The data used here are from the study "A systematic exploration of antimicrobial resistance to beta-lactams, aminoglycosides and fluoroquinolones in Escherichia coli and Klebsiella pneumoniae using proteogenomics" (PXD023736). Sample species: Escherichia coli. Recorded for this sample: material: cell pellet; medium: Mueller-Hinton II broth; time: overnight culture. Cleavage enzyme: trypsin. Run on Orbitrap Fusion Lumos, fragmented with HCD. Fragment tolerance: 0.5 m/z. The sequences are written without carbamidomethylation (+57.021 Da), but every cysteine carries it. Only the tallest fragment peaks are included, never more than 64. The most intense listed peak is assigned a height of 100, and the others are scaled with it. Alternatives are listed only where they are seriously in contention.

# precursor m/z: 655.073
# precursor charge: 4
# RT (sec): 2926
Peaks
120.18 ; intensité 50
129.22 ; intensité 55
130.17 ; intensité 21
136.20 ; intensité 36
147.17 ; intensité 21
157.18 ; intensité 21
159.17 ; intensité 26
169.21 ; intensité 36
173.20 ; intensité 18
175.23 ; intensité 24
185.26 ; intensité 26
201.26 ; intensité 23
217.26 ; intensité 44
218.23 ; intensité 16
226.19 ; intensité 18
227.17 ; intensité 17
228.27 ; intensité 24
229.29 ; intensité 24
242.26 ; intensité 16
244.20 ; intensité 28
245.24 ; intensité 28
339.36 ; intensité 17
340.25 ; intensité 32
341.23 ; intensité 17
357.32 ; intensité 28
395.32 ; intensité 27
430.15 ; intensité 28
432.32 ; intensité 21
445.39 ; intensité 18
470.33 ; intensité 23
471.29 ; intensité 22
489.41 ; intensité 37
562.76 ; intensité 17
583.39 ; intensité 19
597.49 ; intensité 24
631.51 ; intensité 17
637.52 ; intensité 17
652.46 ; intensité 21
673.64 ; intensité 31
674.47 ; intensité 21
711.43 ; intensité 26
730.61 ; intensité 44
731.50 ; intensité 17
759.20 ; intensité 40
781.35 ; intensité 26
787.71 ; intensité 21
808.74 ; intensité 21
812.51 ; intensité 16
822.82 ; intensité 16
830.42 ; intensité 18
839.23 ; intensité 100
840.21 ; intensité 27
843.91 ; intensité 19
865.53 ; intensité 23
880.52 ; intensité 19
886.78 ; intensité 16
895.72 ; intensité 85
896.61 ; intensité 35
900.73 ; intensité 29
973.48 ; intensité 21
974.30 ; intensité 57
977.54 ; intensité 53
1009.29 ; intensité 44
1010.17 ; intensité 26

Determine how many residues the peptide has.
Length: 22 residues.

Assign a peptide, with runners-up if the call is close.
QDLMLAGVICGNRYEEHWNLAK (0.99)

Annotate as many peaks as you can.
129.22 y1-H2O, 136.20 immonium Y, 147.17 y1, 159.17 immonium W, 244.20 b2, 357.32 b3, 445.39 y4, 583.39 b5-H2O, 597.49 y14(3+), 631.51 y5, 711.43 b7-H2O, 730.61 y11(2+), 759.20 y12(2+), 839.23 y13(2+), 880.52 y7-NH3, 895.72 y14(2+), 973.48 y16(2+), 1009.29 y17(2+)

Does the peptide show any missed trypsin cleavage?
1, after R13.

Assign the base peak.
The peak at m/z 839.23 is y13(2+): the last 13 residues (CGNRYEEHWNLAK), charge 2+.

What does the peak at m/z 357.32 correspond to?
m/z 357.32 is due to b3, that is, the first 3 residues (QDL), charge 1+.

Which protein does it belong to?
Phenylalanine--tRNA ligase beta subunit (pheT, Q8XE32), residues 588 to 609.